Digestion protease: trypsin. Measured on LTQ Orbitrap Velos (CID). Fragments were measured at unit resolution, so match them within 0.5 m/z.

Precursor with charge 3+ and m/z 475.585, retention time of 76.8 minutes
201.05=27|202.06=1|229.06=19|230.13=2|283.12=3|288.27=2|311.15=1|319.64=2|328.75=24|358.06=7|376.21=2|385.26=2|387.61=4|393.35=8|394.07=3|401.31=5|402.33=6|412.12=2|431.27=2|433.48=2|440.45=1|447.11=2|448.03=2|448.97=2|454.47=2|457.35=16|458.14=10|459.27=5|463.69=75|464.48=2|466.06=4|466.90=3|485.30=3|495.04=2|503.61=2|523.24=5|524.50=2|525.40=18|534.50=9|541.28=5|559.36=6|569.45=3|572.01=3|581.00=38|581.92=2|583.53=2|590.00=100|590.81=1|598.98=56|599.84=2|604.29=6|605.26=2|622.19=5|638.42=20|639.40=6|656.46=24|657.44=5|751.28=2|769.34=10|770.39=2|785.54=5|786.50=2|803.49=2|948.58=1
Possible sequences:
#1 DIETYFPSAILR (prob. 99%)
PTMs: none
Formula: C66H101N15O20
Calculated monoisotopic mass: 1423.7347 Da
Matched intensity: 62%
Cleavages seen: 7 of 11
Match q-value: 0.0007
Precursor neutral mass: 1423.733 Da
Order not fixed by the main ion series: D1-I2, T4-Y5, S8-A9, L11-R12
Peak identities:
y10-H2O²⁺	590.00
y10²⁺	598.98
a2 or y3²⁺	201.05
y6²⁺	328.75
y6	656.46
y6-H2O	638.42
b2	229.06
y9-H2O²⁺	525.40
b6	769.34
y9²⁺	534.50
y7-H2O²⁺	393.35
b3	358.06
b5-H2O	604.29
y7²⁺	402.33
y5	559.36
b5	622.19
y3	401.31
y6 isotope	657.44
y5-H2O	541.28
b10²⁺	569.45
b6²⁺	385.26
b6 isotope	770.39
y7	803.49
b5-H2O isotope	605.26